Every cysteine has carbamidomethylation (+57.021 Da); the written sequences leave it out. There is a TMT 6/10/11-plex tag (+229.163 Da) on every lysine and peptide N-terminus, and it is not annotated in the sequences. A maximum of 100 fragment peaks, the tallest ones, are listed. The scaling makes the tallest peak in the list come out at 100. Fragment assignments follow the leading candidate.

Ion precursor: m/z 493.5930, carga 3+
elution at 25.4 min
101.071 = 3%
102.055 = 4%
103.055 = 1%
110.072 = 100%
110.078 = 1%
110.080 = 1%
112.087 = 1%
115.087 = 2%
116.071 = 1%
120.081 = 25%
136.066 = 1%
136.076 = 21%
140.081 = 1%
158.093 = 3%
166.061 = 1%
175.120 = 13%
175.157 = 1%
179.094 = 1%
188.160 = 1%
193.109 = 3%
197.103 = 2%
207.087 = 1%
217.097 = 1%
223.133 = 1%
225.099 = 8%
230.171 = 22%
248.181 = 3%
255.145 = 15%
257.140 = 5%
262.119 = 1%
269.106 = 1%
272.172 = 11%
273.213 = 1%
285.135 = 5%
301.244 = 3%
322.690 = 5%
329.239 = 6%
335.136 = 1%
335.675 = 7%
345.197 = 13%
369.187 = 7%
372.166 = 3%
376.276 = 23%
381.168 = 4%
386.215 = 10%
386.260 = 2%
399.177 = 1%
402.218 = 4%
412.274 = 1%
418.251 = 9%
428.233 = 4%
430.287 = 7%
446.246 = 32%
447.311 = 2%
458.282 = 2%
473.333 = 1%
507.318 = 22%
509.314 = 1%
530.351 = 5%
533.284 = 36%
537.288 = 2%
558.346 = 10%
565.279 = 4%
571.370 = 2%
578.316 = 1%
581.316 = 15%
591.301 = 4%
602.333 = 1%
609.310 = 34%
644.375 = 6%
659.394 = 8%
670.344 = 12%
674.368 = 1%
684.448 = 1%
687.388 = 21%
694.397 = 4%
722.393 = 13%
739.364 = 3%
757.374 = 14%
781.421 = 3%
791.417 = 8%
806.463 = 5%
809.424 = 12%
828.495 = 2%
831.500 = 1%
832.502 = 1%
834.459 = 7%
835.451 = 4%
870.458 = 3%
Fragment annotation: 110.072 -> imm. H; 112.087 -> imm. R-NH3; 120.081 -> imm. F; 136.076 -> imm. Y; 158.093 -> y1-NH3; 175.120 -> y1; 197.103 -> internal SH-CO; 207.087 -> internal SH-H2O; 225.099 -> internal SH; 230.171 -> whole tag; 255.145 -> y2-NH3; 257.140 -> internal HF-CO; 262.119 -> internal FN; 272.172 -> y2; 285.135 -> internal HF; 335.675 -> y5++; 345.197 -> b1; 369.187 -> y3-NH3; 372.166 -> internal SHF; 386.215 -> y3; 399.177 -> internal HFN; 418.251 -> a2; 428.233 -> b2-H2O; 446.246 -> b2; 533.284 -> y4; 581.316 -> a3; 591.301 -> b3-H2O; 609.310 -> b3; 670.344 -> y5; 694.397 -> a4; 722.393 -> b4; 739.364 -> y6-H2O; 757.374 -> y6; 791.417 -> b5-H2O; 809.424 -> b5; 870.458 -> y7
Call: DTYLSHFNPR
Est. probability: 99%
Modifications: only the fixed ones; Error: +3.7 ppm; Backbone bonds with an ion: 9 of 9

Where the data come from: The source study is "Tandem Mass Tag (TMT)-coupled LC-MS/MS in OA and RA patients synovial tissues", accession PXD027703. Sample origin: Homo sapiens. The protease used was trypsin. Spectra were recorded on Q Exactive using HCD fragmentation.